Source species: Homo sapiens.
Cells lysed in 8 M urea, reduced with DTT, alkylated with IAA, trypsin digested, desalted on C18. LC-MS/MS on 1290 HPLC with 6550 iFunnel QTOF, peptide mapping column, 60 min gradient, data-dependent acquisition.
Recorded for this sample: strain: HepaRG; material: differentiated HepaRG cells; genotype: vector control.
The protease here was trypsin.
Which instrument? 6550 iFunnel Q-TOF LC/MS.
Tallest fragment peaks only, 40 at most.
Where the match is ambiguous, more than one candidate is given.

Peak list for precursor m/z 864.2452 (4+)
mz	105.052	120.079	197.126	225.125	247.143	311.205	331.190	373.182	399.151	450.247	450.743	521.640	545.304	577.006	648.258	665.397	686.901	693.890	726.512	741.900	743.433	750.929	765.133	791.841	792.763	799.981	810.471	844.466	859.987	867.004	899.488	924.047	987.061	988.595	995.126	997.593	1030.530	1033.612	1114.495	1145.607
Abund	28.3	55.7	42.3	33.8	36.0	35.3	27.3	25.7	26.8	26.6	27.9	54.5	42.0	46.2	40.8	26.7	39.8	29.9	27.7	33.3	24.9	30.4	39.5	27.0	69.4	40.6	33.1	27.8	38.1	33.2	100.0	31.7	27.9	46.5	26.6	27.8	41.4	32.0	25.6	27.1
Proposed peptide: VFPPNLERPTLAIIGLIQPLGAIMPISELQGR (60%)
Neutral mass: 3452.952 Da
Marked peaks: 120.079 is Imm-F; 247.143 is b2; 450.247 is y8 2+; 859.987 is precursor-NH3 4+; 899.488 is y8; 1030.530 is y9